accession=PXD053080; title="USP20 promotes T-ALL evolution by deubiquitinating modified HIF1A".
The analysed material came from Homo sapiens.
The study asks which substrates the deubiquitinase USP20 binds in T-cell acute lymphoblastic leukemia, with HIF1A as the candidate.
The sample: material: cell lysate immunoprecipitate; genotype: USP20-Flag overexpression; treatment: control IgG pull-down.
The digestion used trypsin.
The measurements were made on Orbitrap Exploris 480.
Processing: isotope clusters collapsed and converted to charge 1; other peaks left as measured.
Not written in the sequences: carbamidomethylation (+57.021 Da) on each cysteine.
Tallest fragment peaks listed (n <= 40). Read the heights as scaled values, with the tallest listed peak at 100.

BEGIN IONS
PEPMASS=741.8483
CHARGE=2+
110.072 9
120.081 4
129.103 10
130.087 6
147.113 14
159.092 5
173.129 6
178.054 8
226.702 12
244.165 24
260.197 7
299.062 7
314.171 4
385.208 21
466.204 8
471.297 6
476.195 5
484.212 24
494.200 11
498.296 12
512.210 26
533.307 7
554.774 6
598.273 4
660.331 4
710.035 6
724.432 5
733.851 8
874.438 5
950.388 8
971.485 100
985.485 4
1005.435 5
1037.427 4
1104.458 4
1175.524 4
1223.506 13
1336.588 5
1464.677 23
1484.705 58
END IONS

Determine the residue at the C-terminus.
K, lysine.

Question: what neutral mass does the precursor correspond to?
Take the m/z, subtract 1.00728, multiply what remains by 2, and you get 1481.682 Da.

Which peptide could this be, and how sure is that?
{"GTESHPPEDSWLK": "99%"}

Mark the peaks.
971.49 is y8, 512.21 is b5, 484.21 is a5, 147.11 is y1, 1223.51 is b11, 494.20 is b5-H2O, 129.10 is y1-H2O, 110.07 is immonium H, 950.39 is b9, 260.20 is y2, 533.31 is y4, 554.77 is y9^2, 130.09 is y1-NH3, 874.44 is y7, 1336.59 is b12, 159.09 is immonium W, 1037.43 is b10

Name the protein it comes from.
TGF-beta-activated kinase 1 and MAP3K7-binding protein 1 (TAB1, Q15750), residues 43 to 55.

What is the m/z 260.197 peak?
m/z: 260.197 | Ion: y2 | Description: the last 2 residues (LK), charge 1+